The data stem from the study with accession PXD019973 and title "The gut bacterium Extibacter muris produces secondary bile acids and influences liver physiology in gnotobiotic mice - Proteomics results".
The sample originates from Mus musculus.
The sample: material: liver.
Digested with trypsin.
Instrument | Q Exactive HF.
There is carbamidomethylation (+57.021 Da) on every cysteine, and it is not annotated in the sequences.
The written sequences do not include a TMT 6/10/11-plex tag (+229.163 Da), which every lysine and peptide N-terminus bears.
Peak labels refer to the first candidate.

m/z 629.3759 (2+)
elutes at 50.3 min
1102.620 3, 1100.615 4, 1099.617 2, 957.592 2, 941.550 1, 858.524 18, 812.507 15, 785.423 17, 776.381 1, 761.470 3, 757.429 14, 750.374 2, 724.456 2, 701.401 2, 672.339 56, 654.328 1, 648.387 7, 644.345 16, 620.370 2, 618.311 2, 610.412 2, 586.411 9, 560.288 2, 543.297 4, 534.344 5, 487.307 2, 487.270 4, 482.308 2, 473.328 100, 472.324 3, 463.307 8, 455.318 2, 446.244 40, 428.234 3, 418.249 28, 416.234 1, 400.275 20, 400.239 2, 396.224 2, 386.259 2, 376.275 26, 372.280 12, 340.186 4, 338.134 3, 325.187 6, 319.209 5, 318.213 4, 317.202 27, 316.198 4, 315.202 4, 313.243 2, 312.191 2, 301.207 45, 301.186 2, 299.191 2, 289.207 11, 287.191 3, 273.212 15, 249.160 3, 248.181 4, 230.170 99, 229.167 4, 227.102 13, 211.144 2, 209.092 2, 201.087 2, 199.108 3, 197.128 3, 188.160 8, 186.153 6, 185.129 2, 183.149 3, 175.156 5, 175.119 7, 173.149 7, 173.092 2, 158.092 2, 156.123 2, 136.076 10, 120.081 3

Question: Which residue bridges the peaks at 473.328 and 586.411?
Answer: A difference of 113.083 is observed; it matches leucine or isoleucine (L/I), residue mass 113.084.

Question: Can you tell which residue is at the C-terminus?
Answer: Lysine (K).

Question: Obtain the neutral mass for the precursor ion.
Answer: That works out to 1256.737 Da: (m/z − 1.00728) × 2.

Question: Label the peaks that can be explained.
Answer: y1 (376.275), y2 (473.328), y3 (586.411), y5 (812.507), y6 (941.550), b1 (317.202), b2 (446.244), b3 (543.297), b4 (672.339), b5 (785.423), y2-H2O (455.318), b2-H2O (428.234), b4-H2O (654.328), a1 (289.207), a2 (418.249), a4 (644.345), a5 (757.429), prec-H2O++ (620.370), internal IP-CO (183.149), internal EP-CO (199.108), internal EP-H2O (209.092), internal IP (211.144), internal EP (227.102), internal PEI (340.186), whole tag (230.170)

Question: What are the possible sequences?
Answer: SEPEIPK
Match probability: 99%
Close rivals: none